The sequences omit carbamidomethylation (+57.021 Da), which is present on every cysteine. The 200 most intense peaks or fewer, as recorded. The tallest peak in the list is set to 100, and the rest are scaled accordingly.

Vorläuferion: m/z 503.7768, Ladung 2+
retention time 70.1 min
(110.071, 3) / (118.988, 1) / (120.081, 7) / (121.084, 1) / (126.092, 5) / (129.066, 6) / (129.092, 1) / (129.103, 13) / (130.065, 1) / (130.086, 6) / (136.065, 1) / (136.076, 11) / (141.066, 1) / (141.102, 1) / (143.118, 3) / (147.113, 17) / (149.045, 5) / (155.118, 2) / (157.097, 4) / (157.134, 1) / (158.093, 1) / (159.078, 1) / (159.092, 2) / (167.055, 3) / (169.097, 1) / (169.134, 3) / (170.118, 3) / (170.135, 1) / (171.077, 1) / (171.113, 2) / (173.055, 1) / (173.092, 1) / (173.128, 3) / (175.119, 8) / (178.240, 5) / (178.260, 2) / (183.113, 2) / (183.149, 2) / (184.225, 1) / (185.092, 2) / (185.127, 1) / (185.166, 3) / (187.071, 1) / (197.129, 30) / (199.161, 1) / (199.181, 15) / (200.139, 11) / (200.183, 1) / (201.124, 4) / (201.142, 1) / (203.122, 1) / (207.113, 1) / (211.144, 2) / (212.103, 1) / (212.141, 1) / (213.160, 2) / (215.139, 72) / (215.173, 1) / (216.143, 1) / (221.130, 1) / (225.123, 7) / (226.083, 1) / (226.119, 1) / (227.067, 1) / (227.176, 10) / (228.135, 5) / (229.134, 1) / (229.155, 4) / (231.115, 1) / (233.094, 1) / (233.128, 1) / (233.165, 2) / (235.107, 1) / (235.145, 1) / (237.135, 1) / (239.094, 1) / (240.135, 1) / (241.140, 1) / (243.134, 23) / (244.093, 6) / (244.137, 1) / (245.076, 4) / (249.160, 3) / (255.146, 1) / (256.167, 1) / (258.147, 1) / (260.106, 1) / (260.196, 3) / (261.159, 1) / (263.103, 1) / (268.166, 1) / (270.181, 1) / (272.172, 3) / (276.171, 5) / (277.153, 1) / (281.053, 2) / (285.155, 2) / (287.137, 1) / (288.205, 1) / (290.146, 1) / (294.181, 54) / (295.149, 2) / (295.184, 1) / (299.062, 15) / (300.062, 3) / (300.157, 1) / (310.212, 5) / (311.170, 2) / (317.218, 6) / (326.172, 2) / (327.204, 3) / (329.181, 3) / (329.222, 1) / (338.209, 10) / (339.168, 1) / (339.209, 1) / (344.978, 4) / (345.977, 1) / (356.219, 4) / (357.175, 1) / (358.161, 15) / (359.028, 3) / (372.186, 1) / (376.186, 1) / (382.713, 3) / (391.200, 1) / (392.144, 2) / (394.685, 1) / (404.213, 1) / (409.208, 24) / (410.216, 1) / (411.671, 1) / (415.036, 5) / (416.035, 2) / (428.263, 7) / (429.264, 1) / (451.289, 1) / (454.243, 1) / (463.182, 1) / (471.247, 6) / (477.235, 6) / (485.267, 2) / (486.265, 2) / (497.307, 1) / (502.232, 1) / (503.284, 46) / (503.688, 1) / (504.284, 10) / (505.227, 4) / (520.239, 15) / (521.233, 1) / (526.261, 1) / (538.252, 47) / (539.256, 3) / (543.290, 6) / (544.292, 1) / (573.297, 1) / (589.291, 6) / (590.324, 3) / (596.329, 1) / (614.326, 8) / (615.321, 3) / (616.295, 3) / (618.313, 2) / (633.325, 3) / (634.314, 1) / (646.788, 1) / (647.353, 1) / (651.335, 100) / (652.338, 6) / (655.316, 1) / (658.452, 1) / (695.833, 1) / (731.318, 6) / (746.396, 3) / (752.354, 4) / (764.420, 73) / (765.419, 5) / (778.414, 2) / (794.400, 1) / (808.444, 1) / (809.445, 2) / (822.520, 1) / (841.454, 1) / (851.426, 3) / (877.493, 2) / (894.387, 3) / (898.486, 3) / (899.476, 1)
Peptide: EIILEDFK [0.99]
Molecular formula: C47H75N9O15
Monoisotopic mass: 1005.5383 Da
Matched intensity: 58%
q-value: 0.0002
Peak annotations:
ion	m/z
y_1+	147.113
y_2+	294.181
y_3+	409.208
y_4+	538.252
y_5+	651.335
y_5++	326.172
y_6+	764.420
y_6++	382.713
b_2+	243.134
b_3+	356.219
y_1-H2O+	129.103
y_1-NH3+	130.086
y_2-H2O+	276.171
y_2-NH3+	277.153
y_3-H2O+	391.200
y_4-H2O+	520.239
y_5-H2O+	633.325
y_5-NH3+	634.314
b_2-H2O+	225.123
b_3-H2O+	338.209
b_4-H2O+	451.289
a_2+	215.139
int II-CO	199.181
int ED-H2O	227.067
int II	227.176
int DF-CO	235.107
int ED	245.076
int DF	263.103
int LED	358.161
int EDF	392.144
int ILED	471.247
int LEDF	505.227
immonium F	120.081
immonium F M+1	121.084
int II-CO M+1	200.183
a_2+ M+1	216.143
b_2+ M+1	244.137
y_2+ M+1	295.184
b_3-H2O+ M+1	339.209
y_3+ M+1	410.216
y_4+ M+1	539.256
y_5+ M+1	652.338
y_6+ M+1	765.419
Likely co-fragmented peptide: GVVYPWMR (2+), giving b_2+ 157.097, y_1+ 175.119, b_3+ 256.167, y_4+ 589.291, y_5+ 752.354, y_6+ 851.426

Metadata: Source organism: Moorella thermoacetica ATCC 39073. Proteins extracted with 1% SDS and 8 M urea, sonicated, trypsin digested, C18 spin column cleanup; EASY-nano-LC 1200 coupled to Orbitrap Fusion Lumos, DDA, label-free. Conditions of this sample: strain: ATCC 39073. Protease for the digest: trypsin. The measurements used Orbitrap Fusion Lumos as the mass spectrometer and HCD for fragmentation.